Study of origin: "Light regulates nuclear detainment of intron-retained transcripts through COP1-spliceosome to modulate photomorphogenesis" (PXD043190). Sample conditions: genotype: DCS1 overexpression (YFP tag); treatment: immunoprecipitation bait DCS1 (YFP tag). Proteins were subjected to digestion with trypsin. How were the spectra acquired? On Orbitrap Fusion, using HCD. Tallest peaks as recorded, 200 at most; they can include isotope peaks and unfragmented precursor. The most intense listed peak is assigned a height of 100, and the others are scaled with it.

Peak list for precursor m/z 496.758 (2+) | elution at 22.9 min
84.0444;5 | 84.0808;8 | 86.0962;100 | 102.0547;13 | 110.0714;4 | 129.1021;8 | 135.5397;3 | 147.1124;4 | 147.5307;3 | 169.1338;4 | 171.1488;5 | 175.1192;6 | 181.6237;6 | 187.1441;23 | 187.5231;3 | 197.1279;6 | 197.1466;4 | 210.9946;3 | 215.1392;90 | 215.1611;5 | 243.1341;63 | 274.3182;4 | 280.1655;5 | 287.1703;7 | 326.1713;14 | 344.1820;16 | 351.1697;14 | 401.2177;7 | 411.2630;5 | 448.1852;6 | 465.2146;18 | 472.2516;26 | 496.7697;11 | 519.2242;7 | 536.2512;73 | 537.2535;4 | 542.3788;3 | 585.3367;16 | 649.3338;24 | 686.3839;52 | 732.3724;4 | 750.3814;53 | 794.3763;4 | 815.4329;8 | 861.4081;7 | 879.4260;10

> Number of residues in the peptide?
The peptide is 9 residues long.

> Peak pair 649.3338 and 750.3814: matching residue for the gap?
Taking the difference yields 101.0476, in agreement with threonine (T), residue mass 101.0477.

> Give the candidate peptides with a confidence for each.
LETIANM(ox)GK
Match probability: 99%

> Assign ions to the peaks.
imm E-H2O 84.0444; imm K-NH3 84.0808; imm L/I 86.0962; imm E 102.0547; y1-H2O+ 129.1021; y1+ 147.1124; a2+ 215.1392; b2+ 243.1341; y3-CH4SO+ 287.1703; b3-H2O+ 326.1713; b3+ 344.1820; y3+ 351.1697; y4-CH4SO+ 401.2177; y4-NH3+ 448.1852; y4+ 465.2146; y5-CH4SO+ 472.2516; y5-NH3+ 519.2242; y5+ 536.2512; y5+ 13C 537.2535; y6-CH4SO+ 585.3367; y6+ 649.3338; y7-CH4SO+ 686.3839; y7-H2O+ 732.3724; y7+ 750.3814; y8-H2O+ 861.4081; y8+ 879.4260

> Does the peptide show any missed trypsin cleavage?
No.

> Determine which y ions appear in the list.
y1, y3, y4, y5, y6, y7 and y8.

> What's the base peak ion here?
m/z 86.0962 is imm L/I: the immonium ion of leucine or isoleucine.